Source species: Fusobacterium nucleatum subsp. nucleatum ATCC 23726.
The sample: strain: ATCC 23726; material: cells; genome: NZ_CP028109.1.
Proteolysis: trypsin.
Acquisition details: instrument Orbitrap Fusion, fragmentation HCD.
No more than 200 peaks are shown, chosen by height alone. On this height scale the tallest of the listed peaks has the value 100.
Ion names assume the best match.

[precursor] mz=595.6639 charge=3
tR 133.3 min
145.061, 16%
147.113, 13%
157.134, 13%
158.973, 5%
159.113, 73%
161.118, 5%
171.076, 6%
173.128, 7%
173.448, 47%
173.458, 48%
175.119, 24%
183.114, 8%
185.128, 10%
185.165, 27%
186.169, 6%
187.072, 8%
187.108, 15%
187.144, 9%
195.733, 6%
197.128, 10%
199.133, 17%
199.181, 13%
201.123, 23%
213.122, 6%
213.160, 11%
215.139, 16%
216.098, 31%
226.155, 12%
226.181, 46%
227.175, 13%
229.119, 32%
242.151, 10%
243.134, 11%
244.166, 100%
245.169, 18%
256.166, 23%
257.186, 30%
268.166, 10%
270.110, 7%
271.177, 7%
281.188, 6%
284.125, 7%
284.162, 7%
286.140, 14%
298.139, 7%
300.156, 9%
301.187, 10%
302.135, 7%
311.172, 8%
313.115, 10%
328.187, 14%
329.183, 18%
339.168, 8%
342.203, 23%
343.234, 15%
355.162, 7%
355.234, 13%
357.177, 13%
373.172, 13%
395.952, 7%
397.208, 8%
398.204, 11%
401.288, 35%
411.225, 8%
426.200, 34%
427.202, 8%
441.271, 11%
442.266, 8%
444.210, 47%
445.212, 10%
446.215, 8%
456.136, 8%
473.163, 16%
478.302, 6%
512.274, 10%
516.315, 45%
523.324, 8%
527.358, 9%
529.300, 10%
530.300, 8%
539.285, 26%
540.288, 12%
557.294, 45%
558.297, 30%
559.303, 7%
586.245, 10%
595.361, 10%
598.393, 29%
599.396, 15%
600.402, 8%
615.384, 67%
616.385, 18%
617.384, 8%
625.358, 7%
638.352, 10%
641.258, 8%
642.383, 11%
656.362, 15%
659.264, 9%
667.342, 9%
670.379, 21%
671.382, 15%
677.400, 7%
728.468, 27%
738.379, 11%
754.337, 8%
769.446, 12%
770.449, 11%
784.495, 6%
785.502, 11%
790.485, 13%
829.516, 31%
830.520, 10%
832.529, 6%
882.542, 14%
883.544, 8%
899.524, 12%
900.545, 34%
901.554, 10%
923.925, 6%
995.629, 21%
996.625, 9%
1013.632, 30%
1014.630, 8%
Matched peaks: 159.113 [a2], 175.119 [y1], 187.108 [b2], 271.177 [y2-NH3], 284.125 [b3-NH3], 328.187 [IVD internal], 339.168 [NEI-H2O internal], 342.203 [DLI internal], 357.177 [NEI internal], 401.288 [y3], 441.271 [IVDL internal], 442.266 [y8-NH3(2+)], 473.163 [NDNE internal], 516.315 [y4], 615.384 [y5], 616.385 [y5+i], 617.384 [y5+2i], 641.258 [b6-H2O], 659.264 [b6], 728.468 [y6], 754.337 [b7-H2O], 829.516 [y7], 830.520 [y7+i], 882.542 [y8-H2O], 883.544 [y8-H2O+i], 900.545 [y8], 901.554 [y8+i], 995.629 [y9-H2O], 996.625 [y9-H2O+i], 1013.632 [y9], 1014.630 [y9+i]
Candidate peptides:
1) SVNDNEILATIVDLIR | confident
Chemical formula: C77H133N21O27
Calculated monoisotopic mass: 1783.9680 Da
Explained intensity: 31%
Bonds covered: 10 of 15
Order not shown by the fragments: S1-V2, N3-E6
Probably co-isolated: SGAIDLIVIDSVAALVPK, 3+, precursor 594.35. Ions: 145.061 [b2], 147.113 [y1], 216.098 [b3], 244.166 [y2], 329.183 [b4], 343.234 [y3], 444.210 [b5], 527.358 [y5], 557.294 [b6], 598.393 [y6], 670.379 [b7], 769.446 [b8], 784.495 [y8], 899.524 [y9]